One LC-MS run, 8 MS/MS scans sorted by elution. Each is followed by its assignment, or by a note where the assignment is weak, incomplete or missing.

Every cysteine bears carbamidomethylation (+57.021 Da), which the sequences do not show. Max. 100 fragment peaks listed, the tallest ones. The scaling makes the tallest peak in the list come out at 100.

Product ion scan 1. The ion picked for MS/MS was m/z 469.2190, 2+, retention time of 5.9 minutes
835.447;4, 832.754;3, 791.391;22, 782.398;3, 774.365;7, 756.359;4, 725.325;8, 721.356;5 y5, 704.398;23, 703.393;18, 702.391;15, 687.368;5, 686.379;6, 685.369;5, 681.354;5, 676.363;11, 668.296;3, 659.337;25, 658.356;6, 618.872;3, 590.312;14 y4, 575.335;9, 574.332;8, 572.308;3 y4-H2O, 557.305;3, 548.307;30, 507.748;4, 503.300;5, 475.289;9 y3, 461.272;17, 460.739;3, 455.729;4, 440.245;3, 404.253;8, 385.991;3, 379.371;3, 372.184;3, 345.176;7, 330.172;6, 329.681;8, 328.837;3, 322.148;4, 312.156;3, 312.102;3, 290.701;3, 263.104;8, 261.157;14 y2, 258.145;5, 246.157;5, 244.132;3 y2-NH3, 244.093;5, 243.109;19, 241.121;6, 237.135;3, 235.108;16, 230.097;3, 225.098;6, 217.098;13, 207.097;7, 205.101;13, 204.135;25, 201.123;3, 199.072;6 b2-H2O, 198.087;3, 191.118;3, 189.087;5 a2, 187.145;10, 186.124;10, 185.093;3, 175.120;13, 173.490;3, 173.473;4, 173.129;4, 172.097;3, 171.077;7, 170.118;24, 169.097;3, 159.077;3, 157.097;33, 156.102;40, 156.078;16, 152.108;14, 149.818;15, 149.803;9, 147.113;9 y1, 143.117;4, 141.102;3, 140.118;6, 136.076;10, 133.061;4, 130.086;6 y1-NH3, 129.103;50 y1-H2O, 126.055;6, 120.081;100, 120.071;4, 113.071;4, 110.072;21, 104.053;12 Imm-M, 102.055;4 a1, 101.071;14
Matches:
  ESMDK[hydroxyisobutyryl]NK	0.40
Precursor neutral mass: 936.423 Da

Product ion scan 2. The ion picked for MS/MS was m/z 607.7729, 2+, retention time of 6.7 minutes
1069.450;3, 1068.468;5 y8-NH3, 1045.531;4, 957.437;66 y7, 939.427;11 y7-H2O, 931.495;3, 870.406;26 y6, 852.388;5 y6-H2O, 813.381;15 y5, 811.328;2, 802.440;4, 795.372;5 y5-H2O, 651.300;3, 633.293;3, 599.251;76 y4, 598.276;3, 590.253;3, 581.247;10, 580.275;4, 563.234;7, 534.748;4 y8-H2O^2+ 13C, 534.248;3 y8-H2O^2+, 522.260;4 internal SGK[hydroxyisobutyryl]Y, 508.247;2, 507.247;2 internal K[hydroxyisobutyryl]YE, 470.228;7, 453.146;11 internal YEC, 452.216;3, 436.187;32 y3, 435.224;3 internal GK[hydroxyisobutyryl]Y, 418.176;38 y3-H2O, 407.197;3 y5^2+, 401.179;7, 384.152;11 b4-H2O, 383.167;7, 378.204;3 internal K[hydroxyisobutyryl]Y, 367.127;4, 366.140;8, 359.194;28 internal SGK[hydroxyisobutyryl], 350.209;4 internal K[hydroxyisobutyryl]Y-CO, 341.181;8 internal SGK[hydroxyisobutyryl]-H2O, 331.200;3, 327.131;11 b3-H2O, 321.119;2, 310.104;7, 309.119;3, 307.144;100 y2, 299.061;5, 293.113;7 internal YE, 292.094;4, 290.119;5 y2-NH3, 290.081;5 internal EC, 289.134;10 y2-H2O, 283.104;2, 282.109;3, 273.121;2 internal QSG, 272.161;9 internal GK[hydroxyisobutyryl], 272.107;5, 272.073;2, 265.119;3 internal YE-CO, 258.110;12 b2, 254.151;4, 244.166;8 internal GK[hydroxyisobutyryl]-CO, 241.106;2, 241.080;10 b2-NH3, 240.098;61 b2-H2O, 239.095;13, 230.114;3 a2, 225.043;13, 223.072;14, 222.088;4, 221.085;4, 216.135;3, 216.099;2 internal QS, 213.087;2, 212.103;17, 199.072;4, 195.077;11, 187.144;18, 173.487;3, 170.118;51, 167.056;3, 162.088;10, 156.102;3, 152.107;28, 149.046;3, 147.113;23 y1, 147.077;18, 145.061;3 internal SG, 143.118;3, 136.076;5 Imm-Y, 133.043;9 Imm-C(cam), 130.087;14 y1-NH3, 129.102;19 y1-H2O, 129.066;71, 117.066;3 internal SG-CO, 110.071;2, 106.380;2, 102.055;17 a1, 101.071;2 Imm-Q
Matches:
  EQSGK[hydroxyisobutyryl]YECK	0.90
Error: +2.3 ppm; Precursor neutral mass: 1213.531 Da

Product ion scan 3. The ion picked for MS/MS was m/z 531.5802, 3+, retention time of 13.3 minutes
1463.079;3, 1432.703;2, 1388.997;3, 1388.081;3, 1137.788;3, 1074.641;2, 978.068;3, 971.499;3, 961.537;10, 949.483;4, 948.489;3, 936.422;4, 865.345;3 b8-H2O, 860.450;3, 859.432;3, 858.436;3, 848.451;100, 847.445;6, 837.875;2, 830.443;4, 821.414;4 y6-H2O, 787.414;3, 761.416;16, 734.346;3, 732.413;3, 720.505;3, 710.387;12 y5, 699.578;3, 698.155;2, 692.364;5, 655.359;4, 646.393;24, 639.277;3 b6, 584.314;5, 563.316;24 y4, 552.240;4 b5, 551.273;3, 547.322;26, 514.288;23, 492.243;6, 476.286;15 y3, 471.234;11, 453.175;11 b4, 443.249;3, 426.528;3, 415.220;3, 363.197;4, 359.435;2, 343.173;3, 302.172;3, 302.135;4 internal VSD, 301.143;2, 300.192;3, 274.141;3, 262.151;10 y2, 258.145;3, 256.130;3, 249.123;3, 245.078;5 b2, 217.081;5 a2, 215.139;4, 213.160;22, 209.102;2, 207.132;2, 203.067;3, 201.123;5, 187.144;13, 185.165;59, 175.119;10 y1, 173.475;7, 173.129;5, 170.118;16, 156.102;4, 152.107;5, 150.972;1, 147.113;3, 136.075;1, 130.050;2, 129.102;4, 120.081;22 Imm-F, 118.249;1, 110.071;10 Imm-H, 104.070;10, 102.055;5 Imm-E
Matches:
  DEAHVSDEFSK[hydroxyisobutyryl]SR	0.90
Error: +4.6 ppm; Precursor neutral mass: 1591.719 Da

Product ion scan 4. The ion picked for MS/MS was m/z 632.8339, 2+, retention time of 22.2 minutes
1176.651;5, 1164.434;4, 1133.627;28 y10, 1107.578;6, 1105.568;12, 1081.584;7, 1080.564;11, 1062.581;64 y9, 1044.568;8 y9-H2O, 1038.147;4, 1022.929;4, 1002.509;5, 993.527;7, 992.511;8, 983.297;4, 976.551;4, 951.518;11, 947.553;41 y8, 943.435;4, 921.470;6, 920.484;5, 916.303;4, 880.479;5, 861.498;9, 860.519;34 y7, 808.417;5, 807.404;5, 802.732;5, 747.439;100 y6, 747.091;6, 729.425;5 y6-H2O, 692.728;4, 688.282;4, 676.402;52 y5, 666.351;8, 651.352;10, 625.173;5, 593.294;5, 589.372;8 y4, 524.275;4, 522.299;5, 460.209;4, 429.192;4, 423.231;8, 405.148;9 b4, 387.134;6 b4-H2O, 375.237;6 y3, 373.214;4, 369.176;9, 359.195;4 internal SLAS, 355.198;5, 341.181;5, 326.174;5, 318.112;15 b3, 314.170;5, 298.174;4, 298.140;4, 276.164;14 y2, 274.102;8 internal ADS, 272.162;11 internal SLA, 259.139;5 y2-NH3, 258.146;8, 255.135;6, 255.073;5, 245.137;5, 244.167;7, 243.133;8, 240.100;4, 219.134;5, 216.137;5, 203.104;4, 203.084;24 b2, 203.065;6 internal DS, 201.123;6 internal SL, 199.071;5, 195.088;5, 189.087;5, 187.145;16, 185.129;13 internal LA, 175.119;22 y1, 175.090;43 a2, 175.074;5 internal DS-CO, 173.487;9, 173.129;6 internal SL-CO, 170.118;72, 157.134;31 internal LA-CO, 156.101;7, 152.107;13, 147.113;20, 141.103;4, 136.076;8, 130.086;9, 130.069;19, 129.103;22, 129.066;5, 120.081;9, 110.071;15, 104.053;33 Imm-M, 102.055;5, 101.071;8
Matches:
  MADSLASK[hydroxyisobutyryl]VTR	0.90
Error: +3.1 ppm; Precursor neutral mass: 1263.653 Da

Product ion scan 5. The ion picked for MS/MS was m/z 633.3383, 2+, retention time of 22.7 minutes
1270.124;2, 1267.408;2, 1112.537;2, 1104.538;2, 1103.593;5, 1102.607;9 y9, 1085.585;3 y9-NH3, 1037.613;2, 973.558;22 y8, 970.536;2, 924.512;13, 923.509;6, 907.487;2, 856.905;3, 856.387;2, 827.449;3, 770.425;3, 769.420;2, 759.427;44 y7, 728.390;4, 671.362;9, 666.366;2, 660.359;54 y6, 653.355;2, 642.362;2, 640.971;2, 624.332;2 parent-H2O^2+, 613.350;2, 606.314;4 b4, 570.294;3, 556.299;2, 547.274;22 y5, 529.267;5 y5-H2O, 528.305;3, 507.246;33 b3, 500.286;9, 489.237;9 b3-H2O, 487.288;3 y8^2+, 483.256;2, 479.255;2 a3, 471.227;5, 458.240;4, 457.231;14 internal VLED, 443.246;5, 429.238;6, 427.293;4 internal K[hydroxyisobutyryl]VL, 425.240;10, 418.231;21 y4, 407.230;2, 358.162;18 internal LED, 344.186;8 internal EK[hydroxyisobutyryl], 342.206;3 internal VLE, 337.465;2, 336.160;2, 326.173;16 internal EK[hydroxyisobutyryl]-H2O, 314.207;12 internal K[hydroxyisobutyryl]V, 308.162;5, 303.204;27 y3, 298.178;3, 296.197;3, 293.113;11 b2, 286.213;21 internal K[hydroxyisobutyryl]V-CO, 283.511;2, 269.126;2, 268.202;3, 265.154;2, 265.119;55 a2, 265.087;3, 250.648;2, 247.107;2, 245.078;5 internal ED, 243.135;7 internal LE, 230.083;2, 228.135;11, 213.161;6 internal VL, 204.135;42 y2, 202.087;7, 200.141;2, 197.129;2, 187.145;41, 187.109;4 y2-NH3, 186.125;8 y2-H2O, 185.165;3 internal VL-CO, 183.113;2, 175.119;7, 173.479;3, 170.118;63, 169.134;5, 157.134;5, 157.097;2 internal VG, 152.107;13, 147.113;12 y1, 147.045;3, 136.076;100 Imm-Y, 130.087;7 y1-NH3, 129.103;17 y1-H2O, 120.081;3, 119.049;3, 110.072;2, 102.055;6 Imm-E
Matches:
  YEK[hydroxyisobutyryl]VLEDVGK	0.90
Error: +5.5 ppm; Precursor neutral mass: 1264.662 Da

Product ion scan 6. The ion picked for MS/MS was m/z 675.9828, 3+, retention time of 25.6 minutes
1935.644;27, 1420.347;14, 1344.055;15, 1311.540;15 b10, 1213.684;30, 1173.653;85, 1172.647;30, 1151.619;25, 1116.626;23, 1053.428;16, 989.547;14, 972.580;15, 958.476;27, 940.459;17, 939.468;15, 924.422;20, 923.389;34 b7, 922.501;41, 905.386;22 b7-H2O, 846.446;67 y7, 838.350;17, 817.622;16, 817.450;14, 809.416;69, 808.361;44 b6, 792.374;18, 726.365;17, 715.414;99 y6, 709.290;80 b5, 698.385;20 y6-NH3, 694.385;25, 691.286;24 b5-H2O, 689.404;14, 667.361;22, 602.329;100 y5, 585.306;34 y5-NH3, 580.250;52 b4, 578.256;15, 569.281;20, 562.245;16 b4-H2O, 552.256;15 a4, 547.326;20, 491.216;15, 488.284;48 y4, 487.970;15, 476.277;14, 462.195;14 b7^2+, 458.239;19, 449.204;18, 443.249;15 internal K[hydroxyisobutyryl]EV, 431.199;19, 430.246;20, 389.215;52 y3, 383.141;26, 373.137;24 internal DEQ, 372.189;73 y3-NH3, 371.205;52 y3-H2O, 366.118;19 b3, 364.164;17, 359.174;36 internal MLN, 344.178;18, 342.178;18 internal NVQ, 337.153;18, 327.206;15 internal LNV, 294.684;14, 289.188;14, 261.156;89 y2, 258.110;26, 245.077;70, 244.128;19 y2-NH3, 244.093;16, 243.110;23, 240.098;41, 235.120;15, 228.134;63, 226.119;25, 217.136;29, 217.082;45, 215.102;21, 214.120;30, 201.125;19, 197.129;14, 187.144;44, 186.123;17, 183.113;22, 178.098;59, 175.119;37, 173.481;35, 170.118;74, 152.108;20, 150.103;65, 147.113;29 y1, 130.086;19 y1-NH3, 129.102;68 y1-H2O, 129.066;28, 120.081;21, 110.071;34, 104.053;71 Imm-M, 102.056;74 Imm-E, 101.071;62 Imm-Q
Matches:
  M[Oxidation]SMK[hydroxyisobutyryl]EVDEQMLNVQNK	0.75
  MSM[Oxidation]K[hydroxyisobutyryl]EVDEQMLNVQNK	0.10
Precursor neutral mass: 2024.927 Da

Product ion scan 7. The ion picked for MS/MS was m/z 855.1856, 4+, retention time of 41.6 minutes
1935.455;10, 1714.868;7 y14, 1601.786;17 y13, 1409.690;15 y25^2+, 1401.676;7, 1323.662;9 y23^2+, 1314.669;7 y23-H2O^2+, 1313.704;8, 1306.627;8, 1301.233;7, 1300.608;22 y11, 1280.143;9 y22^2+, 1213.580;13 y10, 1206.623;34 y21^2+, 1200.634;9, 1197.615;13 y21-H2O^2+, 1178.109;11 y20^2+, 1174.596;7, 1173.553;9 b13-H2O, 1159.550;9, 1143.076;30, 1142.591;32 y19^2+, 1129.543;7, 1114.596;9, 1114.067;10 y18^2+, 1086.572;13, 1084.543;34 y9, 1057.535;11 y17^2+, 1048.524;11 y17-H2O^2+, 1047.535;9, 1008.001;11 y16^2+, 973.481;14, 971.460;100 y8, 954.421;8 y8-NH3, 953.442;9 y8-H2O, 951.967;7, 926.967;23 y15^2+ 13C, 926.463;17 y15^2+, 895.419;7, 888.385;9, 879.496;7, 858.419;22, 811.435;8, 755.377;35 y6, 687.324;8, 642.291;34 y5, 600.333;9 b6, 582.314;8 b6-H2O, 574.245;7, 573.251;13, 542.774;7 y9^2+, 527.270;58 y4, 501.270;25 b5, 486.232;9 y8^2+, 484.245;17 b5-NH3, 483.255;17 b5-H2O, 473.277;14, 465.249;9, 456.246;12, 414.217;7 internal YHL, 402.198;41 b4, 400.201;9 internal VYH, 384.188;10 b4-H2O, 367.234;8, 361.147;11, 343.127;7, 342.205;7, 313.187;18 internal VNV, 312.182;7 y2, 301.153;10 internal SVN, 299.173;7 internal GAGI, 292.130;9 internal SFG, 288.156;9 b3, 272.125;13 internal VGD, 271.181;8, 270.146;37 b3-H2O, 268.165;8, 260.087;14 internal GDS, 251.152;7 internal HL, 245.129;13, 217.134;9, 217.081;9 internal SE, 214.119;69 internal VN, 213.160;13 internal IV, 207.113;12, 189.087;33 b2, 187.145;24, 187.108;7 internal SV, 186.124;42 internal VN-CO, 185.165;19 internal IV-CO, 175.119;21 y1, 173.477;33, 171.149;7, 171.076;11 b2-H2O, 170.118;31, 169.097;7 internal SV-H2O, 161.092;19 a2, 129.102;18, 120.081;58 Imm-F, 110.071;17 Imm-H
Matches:
  TSVNVVGDSFGAGIVYHLSK[hydroxyisobutyryl]SELDTIDSQHR	0.90
Error: +8.3 ppm; Precursor neutral mass: 3416.713 Da

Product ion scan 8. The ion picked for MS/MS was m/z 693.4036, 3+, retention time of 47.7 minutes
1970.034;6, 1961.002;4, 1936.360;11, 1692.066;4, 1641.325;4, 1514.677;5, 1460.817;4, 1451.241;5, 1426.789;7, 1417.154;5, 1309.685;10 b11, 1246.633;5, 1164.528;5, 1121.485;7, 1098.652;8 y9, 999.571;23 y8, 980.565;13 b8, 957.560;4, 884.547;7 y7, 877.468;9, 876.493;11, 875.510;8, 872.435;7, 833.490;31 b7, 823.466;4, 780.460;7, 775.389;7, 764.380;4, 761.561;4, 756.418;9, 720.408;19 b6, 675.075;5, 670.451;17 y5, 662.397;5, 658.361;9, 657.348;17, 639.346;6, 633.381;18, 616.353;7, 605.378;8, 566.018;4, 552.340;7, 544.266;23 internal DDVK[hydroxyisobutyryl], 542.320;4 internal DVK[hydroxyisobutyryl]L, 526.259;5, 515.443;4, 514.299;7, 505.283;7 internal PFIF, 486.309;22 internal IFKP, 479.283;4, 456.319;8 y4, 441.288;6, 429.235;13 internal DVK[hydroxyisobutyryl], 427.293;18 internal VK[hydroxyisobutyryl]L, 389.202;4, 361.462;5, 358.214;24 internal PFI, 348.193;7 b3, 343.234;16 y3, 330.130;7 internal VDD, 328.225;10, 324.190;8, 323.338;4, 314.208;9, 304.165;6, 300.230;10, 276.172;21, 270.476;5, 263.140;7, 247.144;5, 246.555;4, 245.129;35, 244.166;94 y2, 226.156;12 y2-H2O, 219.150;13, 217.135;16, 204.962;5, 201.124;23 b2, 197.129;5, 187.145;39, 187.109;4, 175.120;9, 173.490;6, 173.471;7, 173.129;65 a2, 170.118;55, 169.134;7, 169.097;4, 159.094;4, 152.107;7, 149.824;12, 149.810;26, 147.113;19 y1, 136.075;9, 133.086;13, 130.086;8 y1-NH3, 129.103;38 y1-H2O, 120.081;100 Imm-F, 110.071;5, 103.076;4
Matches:
  SIFKPFIFVDDVK[hydroxyisobutyryl]LVPK	0.90
Error: +1.3 ppm; Precursor neutral mass: 2077.189 Da

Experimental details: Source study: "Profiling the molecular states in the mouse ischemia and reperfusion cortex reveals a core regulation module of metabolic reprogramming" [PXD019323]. In terms of species, the sample is from Mus musculus. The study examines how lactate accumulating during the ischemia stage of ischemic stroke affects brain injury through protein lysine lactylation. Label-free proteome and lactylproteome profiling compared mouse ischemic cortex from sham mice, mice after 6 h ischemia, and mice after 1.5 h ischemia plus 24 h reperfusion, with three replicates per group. Digestion protease: trypsin. Setup: Q Exactive Plus, HCD.